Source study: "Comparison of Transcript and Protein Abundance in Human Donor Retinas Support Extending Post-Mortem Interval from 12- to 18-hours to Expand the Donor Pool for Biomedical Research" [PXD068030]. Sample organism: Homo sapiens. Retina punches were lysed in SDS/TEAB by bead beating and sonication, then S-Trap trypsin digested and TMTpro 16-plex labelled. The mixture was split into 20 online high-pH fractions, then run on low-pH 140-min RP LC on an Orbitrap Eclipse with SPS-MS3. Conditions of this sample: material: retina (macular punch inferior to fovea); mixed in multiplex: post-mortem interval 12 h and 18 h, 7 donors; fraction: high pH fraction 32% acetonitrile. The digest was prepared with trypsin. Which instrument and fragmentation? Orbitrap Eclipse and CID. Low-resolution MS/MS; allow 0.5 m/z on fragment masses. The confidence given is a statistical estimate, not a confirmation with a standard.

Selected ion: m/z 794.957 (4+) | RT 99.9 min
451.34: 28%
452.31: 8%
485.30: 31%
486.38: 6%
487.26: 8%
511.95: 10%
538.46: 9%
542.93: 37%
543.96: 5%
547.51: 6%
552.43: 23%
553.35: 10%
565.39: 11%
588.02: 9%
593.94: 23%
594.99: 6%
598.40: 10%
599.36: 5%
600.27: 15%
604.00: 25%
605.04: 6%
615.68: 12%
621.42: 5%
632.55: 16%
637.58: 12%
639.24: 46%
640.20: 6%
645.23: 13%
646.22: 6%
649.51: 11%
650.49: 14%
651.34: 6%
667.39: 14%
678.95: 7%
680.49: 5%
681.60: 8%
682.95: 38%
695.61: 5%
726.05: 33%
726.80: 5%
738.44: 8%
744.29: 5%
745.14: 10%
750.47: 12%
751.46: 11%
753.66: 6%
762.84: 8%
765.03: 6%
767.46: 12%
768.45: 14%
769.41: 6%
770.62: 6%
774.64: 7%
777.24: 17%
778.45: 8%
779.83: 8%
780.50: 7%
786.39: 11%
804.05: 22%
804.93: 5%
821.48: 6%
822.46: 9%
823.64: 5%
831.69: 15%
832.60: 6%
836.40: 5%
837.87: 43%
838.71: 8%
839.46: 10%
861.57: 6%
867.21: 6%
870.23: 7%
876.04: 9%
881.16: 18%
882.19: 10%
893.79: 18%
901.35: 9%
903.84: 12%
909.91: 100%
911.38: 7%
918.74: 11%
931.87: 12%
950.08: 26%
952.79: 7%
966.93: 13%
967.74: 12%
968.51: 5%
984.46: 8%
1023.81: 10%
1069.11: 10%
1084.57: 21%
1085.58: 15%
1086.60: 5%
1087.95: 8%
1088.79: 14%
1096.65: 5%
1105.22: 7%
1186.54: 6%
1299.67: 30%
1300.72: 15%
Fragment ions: 451.34 -> y1 | 552.43 -> y2 | 667.39 -> y3 | 768.45 -> y4 | 839.46 -> y5 | 511.95 -> b4^2+ | 604.00 -> b6^2+ | 632.55 -> b7^2+ | 831.69 -> b11^2+ | 931.87 -> b13^2+ | 1023.81 -> b15^2+ | 821.48 -> y5-H2O | 822.46 -> y5-NH3 or b11-H2O^2+ | 452.31 -> y1 isotope | 553.35 -> y2 isotope | 769.41 -> y4 isotope
Rank 1: [TMTpro]-K[TMTpro]DGLALGPGPFVTALEYATDTK[TMTpro]
P(correct): 99%
Modified residues: a TMTpro tag on the N-terminus, a TMTpro tag on K1 and a TMTpro tag on K22 | Formula: C127[13C]21H237N27[15N]6O42 | Intensity explained: 17% | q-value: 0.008 | Source protein: Haloacid dehalogenase-like hydrolase domain-containing protein 2 (HDHD2, Q9H0R4) | Observed mass: 3175.799 Da